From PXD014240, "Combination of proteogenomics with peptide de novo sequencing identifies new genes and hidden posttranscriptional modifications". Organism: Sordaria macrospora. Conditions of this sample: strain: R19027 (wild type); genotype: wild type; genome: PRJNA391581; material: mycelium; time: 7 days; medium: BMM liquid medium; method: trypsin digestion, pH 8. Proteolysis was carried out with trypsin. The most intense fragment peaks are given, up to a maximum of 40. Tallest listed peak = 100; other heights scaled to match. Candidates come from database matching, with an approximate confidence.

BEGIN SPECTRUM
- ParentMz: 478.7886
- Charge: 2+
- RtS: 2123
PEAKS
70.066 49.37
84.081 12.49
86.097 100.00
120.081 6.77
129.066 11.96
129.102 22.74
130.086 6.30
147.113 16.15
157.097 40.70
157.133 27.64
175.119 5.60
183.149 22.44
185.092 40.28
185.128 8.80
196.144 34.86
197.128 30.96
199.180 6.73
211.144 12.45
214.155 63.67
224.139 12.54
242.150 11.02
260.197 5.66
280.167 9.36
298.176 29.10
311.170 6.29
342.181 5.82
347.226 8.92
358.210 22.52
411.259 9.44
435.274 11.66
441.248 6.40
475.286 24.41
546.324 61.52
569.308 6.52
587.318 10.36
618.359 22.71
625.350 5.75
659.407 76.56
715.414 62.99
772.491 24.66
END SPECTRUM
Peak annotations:
  147.113 y1 +K
  260.197 y2 +L
  347.226 y3 +S
  475.286 y5 +GA
  546.324 y6 +A
  659.407 y7 +L
  772.491 y8 +I
  435.274 y9++ +P
  185.092 b2 +SP
  298.176 b3 +I
  411.259 b4 +L
  129.102 y1-H2O
  130.086 y1-NH3
  280.167 b3-H2O
  157.097 a2
  129.066 int(AG)
  157.133 int(LA-CO)
  183.149 int(PI-CO)
  185.128 int(LA)
  211.144 int(PI)
  242.150 int(LAG)
  70.066 imm. P
  84.081 imm. K-NH3
  86.097 imm. L/I
Possible peptides:
* SPILAGASLK: 90%
Molecular formula: C43H77N11O13
Intensity explained: 67%
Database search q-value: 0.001
Source protein: Tr-type G domain-containing protein (SMACR_07367, A0A8S8ZKA0)
Neutral mass: 955.563 Da
Peptide ends: one end was not made by the enzyme